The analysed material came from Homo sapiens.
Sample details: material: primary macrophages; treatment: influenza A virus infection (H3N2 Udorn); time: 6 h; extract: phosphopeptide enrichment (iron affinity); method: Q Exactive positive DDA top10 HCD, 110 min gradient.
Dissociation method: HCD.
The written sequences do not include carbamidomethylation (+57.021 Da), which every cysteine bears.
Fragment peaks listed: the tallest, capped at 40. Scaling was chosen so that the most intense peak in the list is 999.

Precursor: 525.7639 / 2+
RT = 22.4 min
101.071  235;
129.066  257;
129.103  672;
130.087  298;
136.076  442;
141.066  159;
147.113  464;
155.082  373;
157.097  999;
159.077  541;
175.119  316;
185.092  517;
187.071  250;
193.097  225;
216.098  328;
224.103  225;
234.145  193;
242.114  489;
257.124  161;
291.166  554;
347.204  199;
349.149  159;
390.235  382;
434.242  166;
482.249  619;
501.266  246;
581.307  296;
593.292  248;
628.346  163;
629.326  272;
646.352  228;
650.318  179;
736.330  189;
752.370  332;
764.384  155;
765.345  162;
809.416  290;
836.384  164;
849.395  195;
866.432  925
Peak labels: y1 147.11, y2 234.15, y3 291.17, y4 390.24, y6 646.35, y7 809.42, y8 866.43, y9^2 482.25, b2 185.09, b3 242.11, y1-18 129.10, y1-17 130.09, y5-17 501.27, y6-18 628.35, y6-17 629.33, b3-18 224.10, a2 157.10, int(PG) 155.08, int(QQ) 257.12, int(GYQ) 349.15, imm Q 101.07, imm Y 136.08
Interpretation: SPGYQQVGSK (confident, 99%)
Molecular formula: C45H71N13O16 | Theoretical neutral mass: 1049.5142 Da | Precursor mass error: -0.9 ppm | Matched intensity: 67% | Protein: Protein disulfide isomerase CRELD1 (CRELD1, Q96HD1) | Position in protein: 293-302 | Organism: Homo sapiens | Measured neutral mass: 1049.513 Da | Order not shown by the fragments: none